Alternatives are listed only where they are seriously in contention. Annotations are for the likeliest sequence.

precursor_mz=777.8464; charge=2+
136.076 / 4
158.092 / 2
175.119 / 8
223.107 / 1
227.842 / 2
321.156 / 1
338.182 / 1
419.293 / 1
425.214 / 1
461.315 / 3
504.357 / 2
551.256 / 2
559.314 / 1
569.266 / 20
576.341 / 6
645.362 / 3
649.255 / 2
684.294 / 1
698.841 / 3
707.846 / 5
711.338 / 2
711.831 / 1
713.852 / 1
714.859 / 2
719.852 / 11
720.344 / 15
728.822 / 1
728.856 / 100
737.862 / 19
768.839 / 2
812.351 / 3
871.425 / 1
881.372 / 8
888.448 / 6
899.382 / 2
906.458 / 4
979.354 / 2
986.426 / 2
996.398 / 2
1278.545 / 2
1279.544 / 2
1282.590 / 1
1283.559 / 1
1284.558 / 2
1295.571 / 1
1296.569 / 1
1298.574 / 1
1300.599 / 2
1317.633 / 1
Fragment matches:
y1 +R: 175.119
y2 +Y: 338.182
y3 +S: 425.214
y5 +GS: 569.266
y6 +D: 684.294
y7 +Q: 812.351
y8 +S[+79.9663]: 979.354
b1 +[+304.2071]-R: 461.315
b2 +D: 576.341
b5 +S[+79.9663]QD: 986.426
y1-NH3: 158.092
y2-NH3: 321.156
y5-H2O: 551.256
y8-H3PO4: 881.372
y9-H3PO4: 996.398
b2-NH3: 559.314
b3-H3PO4: 645.362
b5-H3PO4: 888.448
b9-H3PO4: 1282.590
p-H3PO4 2+: 728.856
p-H2O 2+: 768.839
imm Y: 136.076
Potential peptides:
- [+304.2071]-RDS[+79.9663]QDGSSYR [99%]
Formula: C53[13C]7H97N18[15N]2O26P; Explained intensity: 67%; Bonds covered: 8 of 9; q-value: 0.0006; Organism: Homo sapiens; Precursor neutral mass: 1553.678 Da

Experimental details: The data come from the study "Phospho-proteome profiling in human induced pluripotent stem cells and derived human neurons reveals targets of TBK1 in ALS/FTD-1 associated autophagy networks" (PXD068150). The specimen is from Homo sapiens. Experimental condition: method: TMTpro 18-plex, Orbitrap HCD MS2. Digest: trypsin. Fragmented using HCD.